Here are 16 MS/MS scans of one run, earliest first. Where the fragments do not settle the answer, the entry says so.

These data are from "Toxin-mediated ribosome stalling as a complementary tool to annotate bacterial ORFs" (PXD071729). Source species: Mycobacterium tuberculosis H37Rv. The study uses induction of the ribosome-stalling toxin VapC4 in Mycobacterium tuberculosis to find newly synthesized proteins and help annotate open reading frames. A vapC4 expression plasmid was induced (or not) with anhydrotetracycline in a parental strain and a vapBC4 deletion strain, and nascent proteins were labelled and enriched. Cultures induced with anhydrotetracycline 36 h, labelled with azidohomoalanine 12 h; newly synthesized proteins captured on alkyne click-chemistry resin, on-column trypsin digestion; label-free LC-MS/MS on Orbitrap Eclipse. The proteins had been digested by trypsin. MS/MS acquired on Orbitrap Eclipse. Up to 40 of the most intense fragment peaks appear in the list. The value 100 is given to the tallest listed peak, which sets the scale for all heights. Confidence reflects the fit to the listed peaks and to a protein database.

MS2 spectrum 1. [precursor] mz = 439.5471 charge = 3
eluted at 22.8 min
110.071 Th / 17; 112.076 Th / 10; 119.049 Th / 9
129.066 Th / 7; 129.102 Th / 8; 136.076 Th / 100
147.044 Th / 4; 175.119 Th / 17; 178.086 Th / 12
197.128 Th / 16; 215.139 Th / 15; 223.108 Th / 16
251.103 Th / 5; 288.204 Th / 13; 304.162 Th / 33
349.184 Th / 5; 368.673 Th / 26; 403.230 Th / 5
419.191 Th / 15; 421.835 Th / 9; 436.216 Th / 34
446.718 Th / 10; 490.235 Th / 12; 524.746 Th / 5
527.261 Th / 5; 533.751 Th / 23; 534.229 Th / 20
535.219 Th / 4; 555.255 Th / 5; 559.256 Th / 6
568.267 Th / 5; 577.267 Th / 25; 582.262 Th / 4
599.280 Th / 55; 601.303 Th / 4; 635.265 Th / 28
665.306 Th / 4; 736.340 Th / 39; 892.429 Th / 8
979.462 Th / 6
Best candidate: GVFGGVSGSGSGGYK at M+1
Match probability: 0.35
Neutral mass: 1315.619 Da (M+1 peak)
What each peak is:
- y_6, 568.267
- b_3, 304.162
- b_11, 892.429
- y_3-H2O, 349.184
- a_2, 129.102
- imm. Y, 136.076

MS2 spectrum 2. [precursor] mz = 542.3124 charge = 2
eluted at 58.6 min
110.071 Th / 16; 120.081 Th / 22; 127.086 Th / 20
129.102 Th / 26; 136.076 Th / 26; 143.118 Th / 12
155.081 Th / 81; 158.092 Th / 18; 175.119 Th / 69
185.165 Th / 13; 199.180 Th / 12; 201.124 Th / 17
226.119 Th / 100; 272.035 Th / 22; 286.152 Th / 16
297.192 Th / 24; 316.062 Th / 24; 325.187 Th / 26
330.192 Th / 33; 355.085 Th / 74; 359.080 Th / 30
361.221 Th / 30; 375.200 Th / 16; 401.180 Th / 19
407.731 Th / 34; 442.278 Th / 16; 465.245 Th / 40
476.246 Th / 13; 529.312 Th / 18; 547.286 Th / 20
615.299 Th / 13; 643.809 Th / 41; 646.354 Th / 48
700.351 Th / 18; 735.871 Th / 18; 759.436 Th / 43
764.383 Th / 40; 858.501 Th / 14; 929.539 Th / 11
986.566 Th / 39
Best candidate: PGAVLVADSVR
Match probability: 0.99
Modifications: none
Elemental formula: C47H82N14O15
Bond coverage: 9 of 10
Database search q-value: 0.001
Organism: Mycobacterium tuberculosis
Neutral mass: 1082.610 Da
What each peak is:
- y_1, 175.119
- y_3, 361.221
- y_4, 476.246
- y_5, 547.286
- y_6, 646.354
- y_7, 759.436
- y_8, 858.501
- y_9, 929.539
- y_10, 986.566
- b_2, 155.081
- b_3, 226.119
- b_4, 325.187
- y_1-NH3, 158.092
- a_2, 127.086
- a_4, 297.192

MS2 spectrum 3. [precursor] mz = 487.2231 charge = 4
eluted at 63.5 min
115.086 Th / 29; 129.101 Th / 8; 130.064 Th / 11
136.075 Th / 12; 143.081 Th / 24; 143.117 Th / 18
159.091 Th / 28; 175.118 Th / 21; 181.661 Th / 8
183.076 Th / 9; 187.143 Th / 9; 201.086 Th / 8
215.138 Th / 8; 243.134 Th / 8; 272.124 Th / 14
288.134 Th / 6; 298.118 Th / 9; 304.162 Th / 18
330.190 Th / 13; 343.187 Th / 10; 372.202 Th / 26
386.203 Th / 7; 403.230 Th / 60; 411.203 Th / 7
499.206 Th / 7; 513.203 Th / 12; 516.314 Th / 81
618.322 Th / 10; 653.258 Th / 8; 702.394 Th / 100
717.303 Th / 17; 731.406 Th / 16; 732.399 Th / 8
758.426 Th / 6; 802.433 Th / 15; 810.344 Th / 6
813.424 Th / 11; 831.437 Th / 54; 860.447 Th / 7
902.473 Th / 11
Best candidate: LAAAWGGSGSEAYQGVQQK plus a calcium ion in place of two protons (+37.947 Da), site not determined
Match probability: 0.40
Neutral mass: 1944.863 Da
What each peak is:
- y_3, 403.230
- y_14^2, 717.303
- y_15^2, 810.344
- y_1-H2O, 129.101
- y_3-NH3, 386.203
- imm. Y, 136.075
- imm. W, 159.091

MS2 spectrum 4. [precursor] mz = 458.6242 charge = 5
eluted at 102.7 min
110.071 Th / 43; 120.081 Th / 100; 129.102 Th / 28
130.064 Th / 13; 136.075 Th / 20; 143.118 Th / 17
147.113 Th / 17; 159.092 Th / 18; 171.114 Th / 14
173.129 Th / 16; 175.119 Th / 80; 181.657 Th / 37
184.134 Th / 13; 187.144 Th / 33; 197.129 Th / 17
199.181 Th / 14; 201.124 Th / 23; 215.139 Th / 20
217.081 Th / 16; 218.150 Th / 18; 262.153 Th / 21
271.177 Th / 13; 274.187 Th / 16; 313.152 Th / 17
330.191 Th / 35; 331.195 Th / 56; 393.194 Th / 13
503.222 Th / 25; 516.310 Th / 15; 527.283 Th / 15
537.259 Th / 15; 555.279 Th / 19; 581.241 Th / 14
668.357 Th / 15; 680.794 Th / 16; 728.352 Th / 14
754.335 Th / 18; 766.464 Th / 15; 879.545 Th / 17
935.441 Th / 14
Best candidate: LPSGAELLFC(cam)QHHANEHEAK at M+1
Match probability: 0.90
Modifications: carbamidomethylation on C10
Elemental formula: C99H150N30O31S
Bond coverage: 7 of 19
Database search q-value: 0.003
Neutral mass: 2288.085 Da (M+1 peak)
What each peak is:
- y_1, 147.113
- y_2, 218.150
- y_8, 935.441
- y_11^2, 680.794
- y_12^2, 754.335
- y_12^3, 503.222
- b_6, 555.279
- b_7, 668.357
- y_1-H2O, 129.102
- y_2-NH3, 201.124
- a_6, 527.283
- int(PSGA), 313.152
- imm. H, 110.071
- imm. F, 120.081

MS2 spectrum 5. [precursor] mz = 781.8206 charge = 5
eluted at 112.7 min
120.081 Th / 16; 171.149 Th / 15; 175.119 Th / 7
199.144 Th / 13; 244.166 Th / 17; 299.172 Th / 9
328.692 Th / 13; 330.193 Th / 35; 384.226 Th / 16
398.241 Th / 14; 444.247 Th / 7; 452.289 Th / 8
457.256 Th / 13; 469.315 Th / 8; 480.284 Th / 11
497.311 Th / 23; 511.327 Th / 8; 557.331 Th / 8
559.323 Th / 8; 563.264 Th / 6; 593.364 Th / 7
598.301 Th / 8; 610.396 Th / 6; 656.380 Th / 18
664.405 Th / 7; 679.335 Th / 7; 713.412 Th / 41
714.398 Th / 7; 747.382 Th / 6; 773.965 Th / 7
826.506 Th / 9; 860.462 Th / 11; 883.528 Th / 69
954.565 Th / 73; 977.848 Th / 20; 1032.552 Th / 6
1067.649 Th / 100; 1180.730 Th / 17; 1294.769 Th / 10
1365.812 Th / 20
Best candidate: VTIEHEAPVALGDKLEIISHVHPAGSTEIFGPGLVDR at M+1
Match probability: 0.60
Neutral mass: 3904.067 Da (M+1 peak)
What each peak is:
- y_1, 175.119
- y_5, 559.323
- y_6, 656.380
- y_6^2, 328.692
- y_8, 860.462
- b_28^3, 977.848
- imm. F, 120.081

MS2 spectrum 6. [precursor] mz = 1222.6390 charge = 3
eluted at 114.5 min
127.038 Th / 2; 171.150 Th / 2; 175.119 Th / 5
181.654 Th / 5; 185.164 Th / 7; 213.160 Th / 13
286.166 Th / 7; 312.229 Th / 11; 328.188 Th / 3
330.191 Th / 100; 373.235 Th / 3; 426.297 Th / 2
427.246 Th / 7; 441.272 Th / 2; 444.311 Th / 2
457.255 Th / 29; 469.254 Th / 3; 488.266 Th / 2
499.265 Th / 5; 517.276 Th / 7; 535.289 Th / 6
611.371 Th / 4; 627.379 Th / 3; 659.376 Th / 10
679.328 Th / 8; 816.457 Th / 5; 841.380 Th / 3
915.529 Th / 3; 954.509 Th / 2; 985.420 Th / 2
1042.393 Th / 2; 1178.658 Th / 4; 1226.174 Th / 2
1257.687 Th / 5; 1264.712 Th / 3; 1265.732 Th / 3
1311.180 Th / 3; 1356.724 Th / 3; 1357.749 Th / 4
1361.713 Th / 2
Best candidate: VLVVEDTSTTGNSALTAVHAVQ(deam)DVGGEVVGVATVVDR
Match probability: 0.30
Lower-ranked matches: VLVVEDTSTTGN(deam)SALTAVHAVQDVGGEVVGVATVVDR (0.25); VLVVEDTSTTGNSALTAVHAVQDVGGEVVGVATVVDR at M+1 (0.20)
Neutral mass: 3664.895 Da
What each peak is for the first candidate:
- y_1, 175.119
- y_8, 816.457
- y_9, 915.529
- y_13, 1257.687
- y_19^2, 954.509
- y_27^2, 1311.180
- y_28^2, 1361.713
- b_2, 213.160
- b_3, 312.229
- y_5-H2O^2, 286.166
- a_2, 185.164
- int(VVE), 328.188
- int(LVVE), 441.272

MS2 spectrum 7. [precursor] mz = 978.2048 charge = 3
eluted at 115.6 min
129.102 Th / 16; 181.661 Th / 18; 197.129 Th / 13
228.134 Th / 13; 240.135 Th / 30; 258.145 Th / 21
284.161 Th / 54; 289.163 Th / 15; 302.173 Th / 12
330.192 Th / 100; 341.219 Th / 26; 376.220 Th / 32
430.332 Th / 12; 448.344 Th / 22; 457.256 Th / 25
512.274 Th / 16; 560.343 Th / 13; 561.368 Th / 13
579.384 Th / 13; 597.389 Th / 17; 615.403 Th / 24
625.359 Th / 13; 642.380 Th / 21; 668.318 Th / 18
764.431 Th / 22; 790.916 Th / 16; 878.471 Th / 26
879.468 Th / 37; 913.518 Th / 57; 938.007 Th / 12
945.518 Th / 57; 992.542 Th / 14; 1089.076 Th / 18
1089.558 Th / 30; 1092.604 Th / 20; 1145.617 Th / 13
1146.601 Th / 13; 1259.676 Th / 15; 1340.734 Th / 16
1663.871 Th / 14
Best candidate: STLLNLISGIEKPTTGDVTINGFAITQK at M+1
Match probability: 0.55
Lower-ranked matches: STLLNLISGIEKPTTGDVTIN(deam)GFAITQK (0.30); STLLN(deam)LISGIEKPTTGDVTINGFAITQK (0.05)
Organism: Mycobacterium tuberculosis
Neutral mass: 2931.593 Da (M+1 peak)
What each peak is for the first candidate:
- y_3, 376.220
- y_5, 560.343
- y_7, 764.431
- y_8, 878.471
- y_10, 1092.604
- y_21^2, 1089.076
- y_22^2, 1145.617
- b_3, 302.173
- b_6, 642.380
- y_1-H2O, 129.102
- y_2-NH3, 258.145
- b_3-H2O, 284.161
- b_5-NH3, 512.274
- b_6-NH3, 625.359
- int(LLN), 341.219
- y_8 iso1, 879.468

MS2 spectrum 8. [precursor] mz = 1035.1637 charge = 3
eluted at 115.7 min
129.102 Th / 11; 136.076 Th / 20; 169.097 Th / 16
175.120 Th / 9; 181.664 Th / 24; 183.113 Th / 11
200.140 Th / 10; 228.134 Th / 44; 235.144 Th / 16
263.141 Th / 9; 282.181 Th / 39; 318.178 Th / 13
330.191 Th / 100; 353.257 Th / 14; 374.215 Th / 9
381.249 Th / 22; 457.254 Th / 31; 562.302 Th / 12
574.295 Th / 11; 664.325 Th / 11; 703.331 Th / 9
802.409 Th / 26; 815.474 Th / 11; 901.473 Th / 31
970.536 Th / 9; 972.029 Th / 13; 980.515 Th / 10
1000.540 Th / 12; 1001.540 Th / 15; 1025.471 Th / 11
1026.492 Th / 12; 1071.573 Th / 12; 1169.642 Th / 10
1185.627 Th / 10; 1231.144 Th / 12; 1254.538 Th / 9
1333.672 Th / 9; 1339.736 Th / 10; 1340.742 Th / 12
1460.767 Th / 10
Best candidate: LNLDDMVTTAYKLEQINDGYQDMLNGK at M+1
Match probability: 0.60
Neutral mass: 3102.469 Da (M+1 peak)
What each peak is:
- y_3, 318.178
- y_5, 562.302
- y_9, 1025.471
- y_11, 1254.538
- b_2, 228.134
- y_1-H2O, 129.102
- a_2, 200.140
- imm. Y, 136.076

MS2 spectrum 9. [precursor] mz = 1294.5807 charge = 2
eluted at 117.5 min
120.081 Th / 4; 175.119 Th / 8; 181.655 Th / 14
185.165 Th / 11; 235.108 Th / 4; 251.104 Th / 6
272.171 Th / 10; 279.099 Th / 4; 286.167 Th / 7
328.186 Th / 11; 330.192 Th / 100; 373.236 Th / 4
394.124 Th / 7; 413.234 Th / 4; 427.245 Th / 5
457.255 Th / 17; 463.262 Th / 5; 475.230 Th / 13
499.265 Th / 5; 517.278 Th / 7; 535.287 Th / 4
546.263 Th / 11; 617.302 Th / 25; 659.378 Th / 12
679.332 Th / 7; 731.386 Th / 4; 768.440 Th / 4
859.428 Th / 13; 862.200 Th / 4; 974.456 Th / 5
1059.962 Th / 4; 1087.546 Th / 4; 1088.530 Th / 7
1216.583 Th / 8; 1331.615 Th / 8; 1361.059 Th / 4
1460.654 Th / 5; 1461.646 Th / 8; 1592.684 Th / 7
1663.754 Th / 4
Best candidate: LVDYDFTAAMEDELDEIAAGNER at M+1
Match probability: 0.99
Modifications: none
Elemental formula: C110H167N27O43S
Bond coverage: 11 of 22
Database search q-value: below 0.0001
Organism: Mycobacterium tuberculosis
Neutral mass: 2587.147 Da (M+1 peak)
What each peak is:
- y_1, 175.119
- y_4, 475.230
- y_5, 546.263
- y_6, 617.302
- y_8, 859.428
- y_9, 974.456
- y_10, 1087.546
- y_11, 1216.583
- y_12, 1331.615
- y_13, 1460.654
- b_3, 328.186
- a_2, 185.165
- int(DYD), 394.124
- imm. F, 120.081
- y_13 iso1, 1461.646

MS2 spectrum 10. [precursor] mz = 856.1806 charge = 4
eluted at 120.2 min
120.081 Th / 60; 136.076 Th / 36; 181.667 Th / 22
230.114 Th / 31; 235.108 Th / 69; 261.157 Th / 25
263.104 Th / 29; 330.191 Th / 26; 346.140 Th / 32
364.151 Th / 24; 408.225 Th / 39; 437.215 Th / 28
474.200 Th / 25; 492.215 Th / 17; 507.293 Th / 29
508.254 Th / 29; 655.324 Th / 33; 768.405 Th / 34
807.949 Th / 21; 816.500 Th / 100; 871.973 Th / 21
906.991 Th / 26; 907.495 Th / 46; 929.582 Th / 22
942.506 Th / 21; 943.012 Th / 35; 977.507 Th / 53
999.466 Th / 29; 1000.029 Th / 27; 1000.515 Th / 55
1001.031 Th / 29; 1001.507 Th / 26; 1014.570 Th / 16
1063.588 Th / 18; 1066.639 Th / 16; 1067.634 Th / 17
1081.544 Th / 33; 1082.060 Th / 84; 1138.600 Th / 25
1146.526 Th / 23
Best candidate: DFTQPGGPQAFIYDAAQN(deam)YAAQHIPLVVFGGK
Match probability: 0.55
Lower-ranked matches: DFTQPGGPQAFIYDAAQNYAAQHIPLVVFGGK at M+1 (0.20); DFTQPGGPQAFIYDAAQNYAAQ(deam)HIPLVVFGGK (0.10); DFTQPGGPQAFIYDAAQ(deam)NYAAQHIPLVVFGGK (0.05)
Organism: Mycobacterium tuberculosis
Neutral mass: 3420.693 Da
What each peak is for the first candidate:
- y_3, 261.157
- y_4, 408.225
- y_5, 507.293
- y_8, 816.500
- y_9, 929.582
- y_10, 1066.639
- y_15^2, 807.949
- y_16^2, 871.973
- y_17^2, 907.495
- y_18^2, 943.012
- y_19^2, 1000.515
- y_20^2, 1082.060
- y_21^2, 1138.600
- y_28^3, 977.507
- b_2, 263.104
- b_3, 364.151
- b_4, 492.215
- b_10, 999.466
- b_11, 1146.526
- b_3-H2O, 346.140
- b_4-H2O, 474.200
- a_2, 235.108
- int(TQ), 230.114
- int(PGGPQ), 437.215
- int(PGGPQA), 508.254
- imm. F, 120.081
- imm. Y, 136.076
- y_10 iso1, 1067.634

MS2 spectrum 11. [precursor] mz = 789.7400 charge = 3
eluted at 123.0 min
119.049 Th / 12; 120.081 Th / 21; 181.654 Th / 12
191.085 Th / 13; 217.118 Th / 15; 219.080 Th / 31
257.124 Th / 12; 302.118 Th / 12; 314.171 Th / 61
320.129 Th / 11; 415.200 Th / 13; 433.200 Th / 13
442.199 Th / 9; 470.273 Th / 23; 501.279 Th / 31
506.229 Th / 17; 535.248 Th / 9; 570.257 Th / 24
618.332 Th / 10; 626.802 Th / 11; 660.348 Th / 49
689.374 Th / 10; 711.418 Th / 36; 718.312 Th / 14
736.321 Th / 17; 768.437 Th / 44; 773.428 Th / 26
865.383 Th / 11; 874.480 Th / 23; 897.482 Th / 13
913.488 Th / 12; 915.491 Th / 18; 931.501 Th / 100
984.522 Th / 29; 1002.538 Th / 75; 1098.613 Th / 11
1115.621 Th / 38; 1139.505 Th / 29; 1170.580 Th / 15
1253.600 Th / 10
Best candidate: M(ox)ATITDSFQQLLAGTLW(kyn)RPPT
Match probability: 0.90
Modifications: oxidation on M1 and oxidation to kynurenine on W17
Elemental formula: C105H167N27O33S
Bond coverage: 13 of 20
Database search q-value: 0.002
Organism: Mycobacterium tuberculosis
Neutral mass: 2366.198 Da
What each peak is:
- y_2, 217.118
- y_3, 314.171
- y_4, 470.273
- y_5, 660.348
- y_6, 773.428
- y_7, 874.480
- y_8, 931.501
- y_9, 1002.538
- y_10, 1115.621
- b_2, 219.080
- b_3, 320.129
- b_7, 736.321
- b_10, 1139.505
- y_8-H2O, 913.488
- y_9-H2O, 984.522
- b_3-H2O, 302.118
- b_4-H2O, 415.200
- b_7-H2O, 718.312
- b_8-H2O, 865.383
- a_2, 191.085
- int(QQ), 257.124
- imm. F, 120.081

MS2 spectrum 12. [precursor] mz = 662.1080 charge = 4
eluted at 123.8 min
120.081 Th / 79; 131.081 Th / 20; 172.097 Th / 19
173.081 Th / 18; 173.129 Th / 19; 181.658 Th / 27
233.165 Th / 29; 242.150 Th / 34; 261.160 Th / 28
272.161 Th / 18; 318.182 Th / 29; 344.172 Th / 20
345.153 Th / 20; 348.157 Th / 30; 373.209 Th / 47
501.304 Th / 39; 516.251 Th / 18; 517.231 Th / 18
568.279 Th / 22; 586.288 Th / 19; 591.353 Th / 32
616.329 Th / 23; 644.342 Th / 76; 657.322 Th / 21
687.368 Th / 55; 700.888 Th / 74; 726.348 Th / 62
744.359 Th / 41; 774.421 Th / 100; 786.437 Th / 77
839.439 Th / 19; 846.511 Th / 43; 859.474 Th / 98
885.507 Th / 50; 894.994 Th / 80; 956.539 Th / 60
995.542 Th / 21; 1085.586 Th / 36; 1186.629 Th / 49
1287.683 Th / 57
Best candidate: SALQN(deam)AASIAGLFLTTEAVVADKPEK
Match probability: 0.80
Lower-ranked matches: SALQ(deam)NAASIAGLFLTTEAVVADKPEK (0.15)
Organism: Mycobacterium tuberculosis
Neutral mass: 2644.403 Da
What each peak is for the first candidate:
- y_3, 373.209
- y_4, 501.304
- y_5, 616.329
- y_6, 687.368
- y_7, 786.437
- y_8, 885.507
- y_9, 956.539
- y_10, 1085.586
- y_11, 1186.629
- y_12, 1287.683
- y_12^2, 644.342
- y_13^2, 700.888
- y_14^2, 774.421
- y_16^2, 859.474
- y_17^2, 894.994
- b_3, 272.161
- b_6, 586.288
- b_7, 657.322
- b_8, 744.359
- y_4-H2O^2, 242.150
- b_6-H2O, 568.279
- b_8-H2O, 726.348
- a_2, 131.081
- int(LF-CO), 233.165
- int(LF), 261.160
- int(GLF), 318.182
- imm. F, 120.081

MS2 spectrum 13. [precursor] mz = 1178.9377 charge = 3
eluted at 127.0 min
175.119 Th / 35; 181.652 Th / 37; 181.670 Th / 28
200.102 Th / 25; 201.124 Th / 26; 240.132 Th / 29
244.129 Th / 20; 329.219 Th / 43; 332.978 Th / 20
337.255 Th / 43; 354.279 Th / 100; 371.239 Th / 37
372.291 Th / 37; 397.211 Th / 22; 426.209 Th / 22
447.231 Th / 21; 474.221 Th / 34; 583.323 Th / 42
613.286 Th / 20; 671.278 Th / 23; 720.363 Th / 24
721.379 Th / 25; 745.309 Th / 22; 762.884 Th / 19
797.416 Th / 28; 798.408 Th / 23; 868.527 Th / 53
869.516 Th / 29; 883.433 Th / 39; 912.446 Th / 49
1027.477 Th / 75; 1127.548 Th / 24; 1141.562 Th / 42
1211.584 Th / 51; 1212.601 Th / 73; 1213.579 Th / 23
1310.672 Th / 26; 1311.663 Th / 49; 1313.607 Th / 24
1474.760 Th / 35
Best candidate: ISGVTEPGELSVHYPFPIADLVALDDALTYSSR at M+2
Match probability: 0.90
Modifications: none
Elemental formula: C160H246N38O52
Bond coverage: 8 of 32
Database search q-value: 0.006
Organism: Mycobacterium tuberculosis
Neutral mass: 3533.791 Da (M+2 peak)
What each peak is:
- y_1, 175.119
- y_5, 613.286
- y_7, 797.416
- y_8, 912.446
- y_9, 1027.477
- y_11, 1211.584
- y_12, 1310.672
- b_2, 201.124
- b_3-H2O, 240.132
- int(SGV), 244.129
- int(PGEL), 397.211

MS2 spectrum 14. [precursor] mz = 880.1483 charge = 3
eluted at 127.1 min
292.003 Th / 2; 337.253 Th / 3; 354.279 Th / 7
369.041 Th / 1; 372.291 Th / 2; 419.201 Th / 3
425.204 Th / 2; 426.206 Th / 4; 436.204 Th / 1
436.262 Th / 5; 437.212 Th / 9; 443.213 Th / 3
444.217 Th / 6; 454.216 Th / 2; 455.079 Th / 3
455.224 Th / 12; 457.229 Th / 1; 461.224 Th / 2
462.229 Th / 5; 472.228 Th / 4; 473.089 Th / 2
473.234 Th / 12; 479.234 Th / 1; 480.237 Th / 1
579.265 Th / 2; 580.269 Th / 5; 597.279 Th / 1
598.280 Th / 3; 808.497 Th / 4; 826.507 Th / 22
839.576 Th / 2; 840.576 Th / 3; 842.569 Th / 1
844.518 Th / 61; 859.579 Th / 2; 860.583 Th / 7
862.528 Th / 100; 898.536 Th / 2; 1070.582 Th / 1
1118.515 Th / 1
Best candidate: GQVLITAAELAGMIQAGDPVSILDVR at M+1
Match probability: 0.25
Neutral mass: 2637.423 Da (M+1 peak)
What each peak is:
- y_8, 898.536
- y_10, 1070.582

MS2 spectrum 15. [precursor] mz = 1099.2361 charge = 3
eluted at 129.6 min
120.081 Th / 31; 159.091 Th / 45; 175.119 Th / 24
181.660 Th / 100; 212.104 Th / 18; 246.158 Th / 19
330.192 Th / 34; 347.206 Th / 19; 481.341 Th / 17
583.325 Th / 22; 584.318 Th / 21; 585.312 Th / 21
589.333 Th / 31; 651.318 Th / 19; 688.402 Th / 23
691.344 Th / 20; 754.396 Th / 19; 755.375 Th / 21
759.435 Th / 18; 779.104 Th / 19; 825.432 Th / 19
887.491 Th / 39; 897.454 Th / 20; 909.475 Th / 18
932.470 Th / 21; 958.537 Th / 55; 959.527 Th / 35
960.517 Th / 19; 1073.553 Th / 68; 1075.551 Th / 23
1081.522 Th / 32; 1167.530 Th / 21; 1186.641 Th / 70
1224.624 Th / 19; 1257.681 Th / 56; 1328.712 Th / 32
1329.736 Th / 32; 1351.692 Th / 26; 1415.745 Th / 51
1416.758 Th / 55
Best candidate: LMAGAGPAPMLAAAAGWQTLSAALDAQAVELTAR at M+1
Match probability: 0.85
Modifications: none
Elemental formula: C144H236N40O44S2
Bond coverage: 14 of 33
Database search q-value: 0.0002
Organism: Mycobacterium tuberculosis
Neutral mass: 3294.686 Da (M+1 peak)
What each peak is:
- y_1, 175.119
- y_2, 246.158
- y_3, 347.206
- y_5, 589.333
- y_6, 688.402
- y_7, 759.435
- y_8, 887.491
- y_9, 958.537
- y_10, 1073.553
- y_11, 1186.641
- y_12, 1257.681
- y_13, 1328.712
- y_14, 1415.745
- b_16, 1351.692
- y_11-NH3^2, 585.312
- b_8-H2O, 651.318
- imm. W, 159.091
- y_14 iso1, 1416.758

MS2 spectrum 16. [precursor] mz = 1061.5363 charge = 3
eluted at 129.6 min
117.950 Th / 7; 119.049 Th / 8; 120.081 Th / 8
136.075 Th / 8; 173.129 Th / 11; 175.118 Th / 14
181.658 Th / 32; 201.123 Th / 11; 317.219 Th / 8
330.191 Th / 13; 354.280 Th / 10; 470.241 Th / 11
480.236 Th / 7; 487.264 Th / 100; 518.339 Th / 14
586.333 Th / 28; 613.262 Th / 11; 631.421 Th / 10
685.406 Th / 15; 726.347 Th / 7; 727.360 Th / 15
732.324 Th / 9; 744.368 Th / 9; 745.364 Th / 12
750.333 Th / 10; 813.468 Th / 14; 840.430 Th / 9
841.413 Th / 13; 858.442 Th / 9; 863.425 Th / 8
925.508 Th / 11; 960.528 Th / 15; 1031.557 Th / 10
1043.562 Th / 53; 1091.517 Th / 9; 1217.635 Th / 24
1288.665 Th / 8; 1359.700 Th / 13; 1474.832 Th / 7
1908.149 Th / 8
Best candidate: TVEEYGAIVEYLVDQIAAGEAFQVVPSQR at M+1
Match probability: 0.60
Lower-ranked matches: TVEEYGAIVEYLVDQ(deam)IAAGEAFQVVPSQR (0.40)
Organism: Mycobacterium tuberculosis
Neutral mass: 3181.587 Da (M+1 peak)
What each peak is for the first candidate:
- y_1, 175.118
- y_4, 487.264
- y_5, 586.333
- y_6, 685.406
- y_7, 813.468
- y_8, 960.528
- y_9, 1031.557
- y_11, 1217.635
- y_12, 1288.665
- y_13, 1359.700
- y_16^2, 858.442
- b_2, 201.123
- b_7, 750.333
- b_8, 863.425
- b_10, 1091.517
- y_4-NH3, 470.241
- b_7-H2O, 732.324
- a_2, 173.129
- imm. F, 120.081
- imm. Y, 136.075